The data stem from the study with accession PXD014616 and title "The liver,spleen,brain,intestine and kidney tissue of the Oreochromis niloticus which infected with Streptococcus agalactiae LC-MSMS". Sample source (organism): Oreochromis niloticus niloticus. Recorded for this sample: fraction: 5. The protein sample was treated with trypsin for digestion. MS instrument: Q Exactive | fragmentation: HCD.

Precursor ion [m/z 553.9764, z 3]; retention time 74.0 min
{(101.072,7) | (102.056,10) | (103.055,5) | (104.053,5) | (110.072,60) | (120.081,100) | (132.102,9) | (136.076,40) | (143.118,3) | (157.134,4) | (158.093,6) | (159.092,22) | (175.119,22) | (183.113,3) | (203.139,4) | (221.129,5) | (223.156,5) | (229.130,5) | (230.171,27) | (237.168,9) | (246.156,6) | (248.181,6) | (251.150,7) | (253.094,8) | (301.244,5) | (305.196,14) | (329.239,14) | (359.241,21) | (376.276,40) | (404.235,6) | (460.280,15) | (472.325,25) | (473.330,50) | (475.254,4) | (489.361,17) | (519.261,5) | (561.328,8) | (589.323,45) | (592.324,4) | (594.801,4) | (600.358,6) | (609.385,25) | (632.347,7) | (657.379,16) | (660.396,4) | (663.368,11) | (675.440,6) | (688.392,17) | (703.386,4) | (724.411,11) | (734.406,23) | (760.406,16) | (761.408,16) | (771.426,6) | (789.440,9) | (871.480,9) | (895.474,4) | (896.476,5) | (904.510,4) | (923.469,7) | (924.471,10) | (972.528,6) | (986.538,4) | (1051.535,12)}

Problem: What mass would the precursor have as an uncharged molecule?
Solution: Subtract 1.00728 from the m/z and multiply the result by 3: 1658.907 Da.

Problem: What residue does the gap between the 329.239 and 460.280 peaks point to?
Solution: Gap 131.041: methionine (M), residue mass 131.040.

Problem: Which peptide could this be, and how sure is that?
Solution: [+229.1629]-VMEVTFDHLLAR (prob. 0.99)

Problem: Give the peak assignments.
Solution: E immonium = 102.056, M immonium = 104.053, H immonium = 110.072, F immonium = 120.081, y1-NH3 = 158.093, y1 = 175.119, int HL-CO = 223.156, y2-NH3 = 229.130, tag ion = 230.171, y2 = 246.156, int HL = 251.150, int DH = 253.094, a1 = 301.244, y5²⁺ = 305.196, b1 = 329.239, y3 = 359.241, b2 = 460.280, y4 = 472.325, a3 = 561.328, b3 = 589.323, b8²⁺ = 594.801, y5 = 609.385, a4 = 660.396, b4 = 688.392, y6 = 724.411, b5-H2O = 771.426, b5 = 789.440, y7 = 871.480, y8 = 972.528, b7 = 1051.535

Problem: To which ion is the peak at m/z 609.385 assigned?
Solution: Identity of m/z 609.385: y5 - the last 5 residues (HLLAR), charge 1+.

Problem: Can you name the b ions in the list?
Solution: b1, b2, b3, b4, b5, b7 and b8.